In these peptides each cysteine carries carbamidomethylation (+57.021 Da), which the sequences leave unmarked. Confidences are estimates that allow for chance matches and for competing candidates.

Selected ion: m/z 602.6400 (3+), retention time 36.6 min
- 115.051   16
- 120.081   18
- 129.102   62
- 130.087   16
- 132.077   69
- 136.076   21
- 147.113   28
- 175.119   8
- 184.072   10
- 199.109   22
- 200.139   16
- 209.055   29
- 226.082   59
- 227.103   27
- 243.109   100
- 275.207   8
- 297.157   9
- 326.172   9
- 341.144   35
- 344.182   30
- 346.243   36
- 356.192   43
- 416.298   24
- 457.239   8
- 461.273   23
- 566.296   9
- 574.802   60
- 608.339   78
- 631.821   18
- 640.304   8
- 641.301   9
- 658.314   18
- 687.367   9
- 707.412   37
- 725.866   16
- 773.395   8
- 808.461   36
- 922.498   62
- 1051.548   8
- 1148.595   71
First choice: NQVAMNPTNTVFDAKR, 75%
Measured neutral mass: 1804.898 Da
Annotated peaks:
120.081	immonium F
175.119	y1
226.082	b2-NH3
243.109	b2
566.296	y10-NH3++
574.802	y10++
631.821	y11++
773.395	y14-H2O++
1051.548	y9
1148.595	y10

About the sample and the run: Species: Homo sapiens. The fragments were produced by HCD.